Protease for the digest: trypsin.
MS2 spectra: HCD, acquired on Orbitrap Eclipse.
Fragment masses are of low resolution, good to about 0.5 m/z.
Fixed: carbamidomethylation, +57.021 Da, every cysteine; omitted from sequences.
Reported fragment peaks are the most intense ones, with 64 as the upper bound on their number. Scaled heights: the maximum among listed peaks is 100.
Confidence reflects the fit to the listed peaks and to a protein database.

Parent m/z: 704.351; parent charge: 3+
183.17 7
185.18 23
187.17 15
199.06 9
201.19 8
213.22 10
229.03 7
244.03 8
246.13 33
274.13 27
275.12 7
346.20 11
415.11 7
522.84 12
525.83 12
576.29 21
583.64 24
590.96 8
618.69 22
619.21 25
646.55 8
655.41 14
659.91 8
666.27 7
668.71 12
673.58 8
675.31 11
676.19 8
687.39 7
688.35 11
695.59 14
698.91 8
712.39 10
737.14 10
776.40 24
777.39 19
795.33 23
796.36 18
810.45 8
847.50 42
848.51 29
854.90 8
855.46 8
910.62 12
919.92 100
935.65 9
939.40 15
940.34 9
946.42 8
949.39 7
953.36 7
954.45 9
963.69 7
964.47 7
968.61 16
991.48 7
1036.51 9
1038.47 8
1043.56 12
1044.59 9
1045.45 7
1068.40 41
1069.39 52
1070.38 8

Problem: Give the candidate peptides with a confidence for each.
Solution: SWEERPPADPVATVTEGAAK, 0.99

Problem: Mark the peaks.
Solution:
m/z 201.19: y2-17
m/z 246.13: a2
m/z 274.13: b2
m/z 346.20: y4
m/z 576.29: y6
m/z 675.31: y7
m/z 688.35: b5
m/z 712.39: y15^2
m/z 776.40: y8
m/z 847.50: y9
m/z 848.51: y9+i
m/z 854.90: y17^2
m/z 910.62: y18-18^2
m/z 919.92: y18^2
m/z 946.42: y10
m/z 953.36: b8
m/z 1043.56: y11
m/z 1044.59: y11+i
m/z 1068.40: b9

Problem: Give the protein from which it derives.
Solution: tRNA (guanine(26)-N(2))-dimethyltransferase (Trmt1, Q3TX08), residues 45 to 64.

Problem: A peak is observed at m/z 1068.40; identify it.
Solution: The identity of the m/z 1068.40 peak is b9: the first 9 residues (SWEERPPAD), charge 1+.

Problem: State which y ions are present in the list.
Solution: y4, y6, y7, y8, y9, y10, y11, y15, y17 and y18.

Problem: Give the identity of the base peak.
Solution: The ion observed at m/z 919.92 is y18^2. It represents the last 18 residues (EERPPADPVATVTEGAAK), charge 2+.